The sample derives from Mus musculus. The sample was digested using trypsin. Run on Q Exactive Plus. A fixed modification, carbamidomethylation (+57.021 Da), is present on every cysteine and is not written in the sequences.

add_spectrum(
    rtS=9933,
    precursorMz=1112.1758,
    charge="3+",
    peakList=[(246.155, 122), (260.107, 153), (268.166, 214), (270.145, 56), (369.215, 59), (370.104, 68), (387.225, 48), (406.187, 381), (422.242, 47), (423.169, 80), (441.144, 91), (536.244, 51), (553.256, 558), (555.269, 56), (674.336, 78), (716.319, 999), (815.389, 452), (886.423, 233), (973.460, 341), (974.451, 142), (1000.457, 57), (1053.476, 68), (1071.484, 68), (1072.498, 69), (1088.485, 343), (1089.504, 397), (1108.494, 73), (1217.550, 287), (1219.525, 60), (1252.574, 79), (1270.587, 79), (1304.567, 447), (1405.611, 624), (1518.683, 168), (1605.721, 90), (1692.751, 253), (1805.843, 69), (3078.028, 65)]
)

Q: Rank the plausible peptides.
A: ATLTADTSSSTAYMQLSSLTSEDSAVYFCAR [near certain]

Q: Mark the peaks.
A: 246.155 y2 | 260.107 internal MQ | 268.166 b3-H2O | 369.215 b4-H2O | 387.225 b4 | 406.187 y3 | 423.169 internal YMQ | 553.256 y4 | 674.336 b7 | 716.319 y5 | 815.389 y6 | 886.423 y7 | 973.460 y8 | 1088.485 y9 | 1089.504 b12-H2O | 1252.574 b13-H2O | 1270.587 b13 | 1304.567 y11 | 1405.611 y12 | 1518.683 y13 | 1605.721 y14 | 1692.751 y15 | 1805.843 y16

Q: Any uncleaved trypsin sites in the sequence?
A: None.

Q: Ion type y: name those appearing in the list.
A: y2, y3, y4, y5, y6, y7, y8, y9, y11, y12, y13, y14, y15 and y16.